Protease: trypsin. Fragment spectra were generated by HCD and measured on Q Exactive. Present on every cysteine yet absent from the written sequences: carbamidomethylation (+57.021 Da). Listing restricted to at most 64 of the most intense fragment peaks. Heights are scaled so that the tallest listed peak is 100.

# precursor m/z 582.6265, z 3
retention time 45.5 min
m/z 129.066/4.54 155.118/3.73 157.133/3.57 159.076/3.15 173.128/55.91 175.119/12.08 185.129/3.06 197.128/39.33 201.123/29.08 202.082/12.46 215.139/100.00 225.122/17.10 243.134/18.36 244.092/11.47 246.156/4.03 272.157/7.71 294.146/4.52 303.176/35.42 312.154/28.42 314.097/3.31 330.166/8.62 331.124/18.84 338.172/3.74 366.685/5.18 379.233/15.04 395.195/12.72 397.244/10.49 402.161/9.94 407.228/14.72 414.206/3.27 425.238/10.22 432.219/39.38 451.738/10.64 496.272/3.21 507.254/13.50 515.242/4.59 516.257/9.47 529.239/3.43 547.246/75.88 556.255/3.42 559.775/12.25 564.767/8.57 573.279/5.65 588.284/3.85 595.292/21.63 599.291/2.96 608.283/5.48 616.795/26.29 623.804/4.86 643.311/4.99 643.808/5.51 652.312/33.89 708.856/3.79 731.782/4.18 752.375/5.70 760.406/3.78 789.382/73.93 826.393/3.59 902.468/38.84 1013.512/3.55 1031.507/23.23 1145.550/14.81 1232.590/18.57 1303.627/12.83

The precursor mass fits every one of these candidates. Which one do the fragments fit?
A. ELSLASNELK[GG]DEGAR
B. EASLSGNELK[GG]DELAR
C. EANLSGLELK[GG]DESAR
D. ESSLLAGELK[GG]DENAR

The answer is A, ELSLASNELK[GG]DEGAR.

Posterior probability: 99%
Identified fragments: {"a2": 215.139, "y5": 547.246, "y6": 789.382, "internal-LS-CO": 173.128, "y4": 432.219, "y7": 902.468, "y3": 303.176, "y11^2+": 652.312, "internal-LS": 201.123, "b3-H2O": 312.154, "y10^2+": 616.795, "y8": 1031.507, "internal-SNE": 331.124, "y10": 1232.590, "b2": 243.134, "b2-H2O": 225.122, "y9": 1145.550, "y8-H2O^2+": 507.254, "y11": 1303.627, "y6^2+": 395.195, "internal-SN": 202.082, "y1": 175.119, "internal-NE": 244.092, "y7^2+": 451.738, "b4-H2O": 425.238, "internal-ASNE": 402.161, "y8^2+": 516.257, "b3": 330.166, "y9-NH3^2+": 564.767, "internal-SLA": 272.157, "y13^2+": 752.375, "y9^2+": 573.279, "y11-H2O^2+ isotope": 643.808, "y10-NH3^2+": 608.283, "y11-H2O^2+": 643.311, "internal-GA": 129.066, "y2": 246.156, "y12^2+": 708.856, "b8-H2O": 826.393, "internal-LA-CO": 157.133, "y5-H2O": 529.239, "y4-H2O": 414.206, "b5-H2O": 496.272, "internal-AS": 159.076, "internal-LA": 185.129}